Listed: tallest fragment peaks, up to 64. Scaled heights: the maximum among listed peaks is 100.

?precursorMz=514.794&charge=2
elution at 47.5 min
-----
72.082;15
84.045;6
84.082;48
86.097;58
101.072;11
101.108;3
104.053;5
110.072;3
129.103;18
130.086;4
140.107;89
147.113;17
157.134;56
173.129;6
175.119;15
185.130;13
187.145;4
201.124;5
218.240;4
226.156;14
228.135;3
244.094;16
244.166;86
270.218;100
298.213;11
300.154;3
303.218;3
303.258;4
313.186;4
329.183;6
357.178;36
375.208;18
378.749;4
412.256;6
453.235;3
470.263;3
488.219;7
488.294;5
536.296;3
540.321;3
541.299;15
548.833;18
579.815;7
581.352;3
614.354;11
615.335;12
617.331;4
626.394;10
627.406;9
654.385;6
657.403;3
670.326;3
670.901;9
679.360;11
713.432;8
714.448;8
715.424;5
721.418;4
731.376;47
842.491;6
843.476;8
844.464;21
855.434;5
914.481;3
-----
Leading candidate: K(prop)INELMPK
Assignment confidence: good, 90%
Molecular formula: C46H81N11O13S
Explained intensity: 65%
Cleavages seen: 7 of 7
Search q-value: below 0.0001
Source protein: Mesencephalic astrocyte-derived neurotrophic factor (MANF, P55145)
Protein's organism: Homo sapiens
Neutral mass: 1027.573 Da
Stretches of unproven order: none
Peak identities: 147.113 (y1), 244.166 (y2), 375.208 (y3), 488.294 (y4), 617.331 (y5), 731.376 (y6), 844.464 (y7), 298.213 (b2), 412.256 (b3), 541.299 (b4), 654.385 (b5), 129.103 (y1-H2O), 130.086 (y1-NH3), 226.156 (y2-H2O), 157.134 (a1), 270.218 (a2), 626.394 (a5), 228.135 (int. IN), 244.094 (int. NE), 357.178 (int. INE), 470.263 (int. INEL), 488.219 (int. NELM), 84.045 (Imm-E-H2O), 84.082 (Imm-K-NH3), 86.097 (Imm-L/I), 101.108 (Imm-K), 104.053 (Imm-M)

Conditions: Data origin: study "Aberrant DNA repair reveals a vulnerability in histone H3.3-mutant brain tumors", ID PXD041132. The sample was taken from Homo sapiens. Recorded for this sample: strain: U2OS; material: cells (histone gel bands from total extract). The protein sample was treated with trypsin for digestion. Peptides were fragmented with HCD and the spectra were recorded on Q Exactive HF.